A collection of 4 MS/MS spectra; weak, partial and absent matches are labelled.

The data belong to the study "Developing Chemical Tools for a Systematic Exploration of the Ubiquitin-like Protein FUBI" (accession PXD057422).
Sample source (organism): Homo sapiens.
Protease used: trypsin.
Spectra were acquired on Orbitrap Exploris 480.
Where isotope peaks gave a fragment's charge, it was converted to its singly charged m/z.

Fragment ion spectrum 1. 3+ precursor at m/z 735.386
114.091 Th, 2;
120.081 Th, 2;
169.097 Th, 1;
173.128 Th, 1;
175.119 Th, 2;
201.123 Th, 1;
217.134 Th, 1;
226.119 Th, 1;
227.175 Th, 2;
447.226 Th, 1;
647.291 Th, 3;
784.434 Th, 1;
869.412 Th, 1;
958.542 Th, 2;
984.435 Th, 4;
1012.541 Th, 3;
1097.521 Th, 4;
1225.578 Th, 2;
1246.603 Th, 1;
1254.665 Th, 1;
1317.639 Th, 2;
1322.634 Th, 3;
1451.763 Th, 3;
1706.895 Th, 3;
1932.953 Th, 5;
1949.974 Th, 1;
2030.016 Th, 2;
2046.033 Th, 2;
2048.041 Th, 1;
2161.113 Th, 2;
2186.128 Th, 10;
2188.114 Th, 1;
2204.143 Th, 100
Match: [Acetyl]-VLNETRAQYEALVETNRR
Confidence: 0.35
Not ruled out: nothing close
Peak assignments:
2204.143 precursor
1932.953 y16-NH3
1706.895 y14
114.091 a1
175.119 y1
2046.033 y17-NH3
958.542 y8
227.175 a2
2030.016 b17
1317.639 b11
1246.603 b10
1949.974 y16

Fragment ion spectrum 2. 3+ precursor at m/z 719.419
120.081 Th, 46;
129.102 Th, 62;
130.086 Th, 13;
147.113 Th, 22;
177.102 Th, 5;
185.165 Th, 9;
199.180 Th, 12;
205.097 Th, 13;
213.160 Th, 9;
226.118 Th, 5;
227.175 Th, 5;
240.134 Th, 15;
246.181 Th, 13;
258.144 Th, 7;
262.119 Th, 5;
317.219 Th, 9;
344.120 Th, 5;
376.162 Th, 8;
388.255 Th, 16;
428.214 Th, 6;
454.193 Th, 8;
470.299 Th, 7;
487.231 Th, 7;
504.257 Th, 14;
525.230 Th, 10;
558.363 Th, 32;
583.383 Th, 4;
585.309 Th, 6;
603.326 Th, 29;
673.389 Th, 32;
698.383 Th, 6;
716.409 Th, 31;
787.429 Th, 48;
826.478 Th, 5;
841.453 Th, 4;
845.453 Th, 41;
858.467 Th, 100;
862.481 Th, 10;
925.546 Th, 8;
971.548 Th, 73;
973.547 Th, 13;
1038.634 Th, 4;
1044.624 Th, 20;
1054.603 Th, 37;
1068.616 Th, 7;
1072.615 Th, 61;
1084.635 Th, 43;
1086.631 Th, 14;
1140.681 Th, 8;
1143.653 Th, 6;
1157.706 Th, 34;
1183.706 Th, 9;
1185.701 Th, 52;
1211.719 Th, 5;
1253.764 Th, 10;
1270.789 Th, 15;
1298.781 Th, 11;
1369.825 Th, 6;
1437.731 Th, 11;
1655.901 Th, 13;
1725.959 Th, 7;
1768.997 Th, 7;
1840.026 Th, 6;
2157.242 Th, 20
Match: FGGNKVIEKVLIANN[Deamidated]GIAAVK
Confidence: 0.99
Not ruled out: nothing close
Peak assignments:
858.467 y9
971.548 y10
129.102 y1-H2O
1072.615 b10
1185.701 b11
787.429 y8
120.081 immonium F
1084.635 y11
845.453 b8
1054.603 b10-H2O
1157.706 a11
558.363 y6
673.389 y7
716.409 b7
603.326 b6
147.113 y1
1044.624 a10
388.255 y4
1270.789 a12
240.134 EK-H2O internal
504.257 b5
1655.901 b16
205.097 b2
130.086 y1-NH3
973.547 b9
246.181 y2
199.180 LI-CO internal
1298.781 b12
185.165 VI-CO internal
1183.706 y12
317.219 y3
213.160 VI internal
376.162 b4
470.299 KVIE internal
487.231 b5-NH3
1768.997 b17
258.144 EK internal
585.309 b6-H2O
1369.825 b13
1840.026 b18
177.102 a2
227.175 LI internal
262.119 b3

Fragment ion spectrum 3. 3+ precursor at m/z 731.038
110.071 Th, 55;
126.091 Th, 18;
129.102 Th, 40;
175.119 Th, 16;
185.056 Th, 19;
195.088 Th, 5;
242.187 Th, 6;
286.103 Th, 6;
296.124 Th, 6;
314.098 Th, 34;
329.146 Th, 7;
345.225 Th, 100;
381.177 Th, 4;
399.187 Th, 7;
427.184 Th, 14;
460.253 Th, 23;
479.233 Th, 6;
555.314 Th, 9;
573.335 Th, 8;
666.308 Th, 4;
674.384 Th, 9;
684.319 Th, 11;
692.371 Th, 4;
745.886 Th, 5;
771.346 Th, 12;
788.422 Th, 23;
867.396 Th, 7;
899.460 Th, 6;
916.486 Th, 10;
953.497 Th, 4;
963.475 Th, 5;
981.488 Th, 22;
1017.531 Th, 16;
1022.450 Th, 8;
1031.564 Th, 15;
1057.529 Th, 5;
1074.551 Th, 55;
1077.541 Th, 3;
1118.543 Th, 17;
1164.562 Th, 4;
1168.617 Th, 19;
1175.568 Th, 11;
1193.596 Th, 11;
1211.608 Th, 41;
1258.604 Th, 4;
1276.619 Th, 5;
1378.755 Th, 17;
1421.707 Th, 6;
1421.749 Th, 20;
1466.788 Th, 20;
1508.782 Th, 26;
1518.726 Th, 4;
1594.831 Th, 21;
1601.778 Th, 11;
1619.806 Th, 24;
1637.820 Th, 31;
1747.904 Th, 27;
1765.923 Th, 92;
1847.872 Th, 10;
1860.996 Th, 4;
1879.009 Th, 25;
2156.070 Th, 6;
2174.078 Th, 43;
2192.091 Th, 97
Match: YENELALRQSVEADIN[Deamidated]GLR
Confidence: 0.45
Not ruled out: nothing close
Peak assignments:
345.225 y3
1074.551 y10
460.253 y4
175.119 y1
573.335 y5

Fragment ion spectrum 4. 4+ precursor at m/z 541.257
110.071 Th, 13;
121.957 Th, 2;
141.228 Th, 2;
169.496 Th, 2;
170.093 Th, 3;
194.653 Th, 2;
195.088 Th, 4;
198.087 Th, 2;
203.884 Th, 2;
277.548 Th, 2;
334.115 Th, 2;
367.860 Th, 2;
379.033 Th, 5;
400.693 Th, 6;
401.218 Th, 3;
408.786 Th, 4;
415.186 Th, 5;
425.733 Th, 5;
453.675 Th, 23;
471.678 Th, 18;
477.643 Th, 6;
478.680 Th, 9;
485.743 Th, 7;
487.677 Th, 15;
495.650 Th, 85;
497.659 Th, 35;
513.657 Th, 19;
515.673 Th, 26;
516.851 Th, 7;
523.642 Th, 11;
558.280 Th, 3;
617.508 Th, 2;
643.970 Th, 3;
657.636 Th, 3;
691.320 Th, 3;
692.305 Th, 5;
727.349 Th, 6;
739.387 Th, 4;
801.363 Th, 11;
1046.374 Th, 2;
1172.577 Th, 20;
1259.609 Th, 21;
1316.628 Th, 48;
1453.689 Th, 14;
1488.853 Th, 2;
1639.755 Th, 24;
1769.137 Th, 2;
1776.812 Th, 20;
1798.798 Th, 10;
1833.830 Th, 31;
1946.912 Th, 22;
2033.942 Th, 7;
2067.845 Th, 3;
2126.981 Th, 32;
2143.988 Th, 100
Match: QSLGHGQ[Deamidated]HGSGSGQSPSPSRGR
Confidence: 0.80
Not ruled out: QSLGHGQHGSGSGQSPSPSRGR selected as M+1, 0.05
Peak assignments under the best match:
1316.628 y14
1833.830 y19
1639.755 y17
1946.912 y20
1259.609 y13
1172.577 y12
1776.812 y18
1453.689 y15
110.071 immonium H
2033.942 y21
727.349 y15++
415.186 b8-NH3++
692.305 b7-NH3
739.387 y7-NH3
558.280 y11++
691.320 b7-H2O
198.087 b2-H2O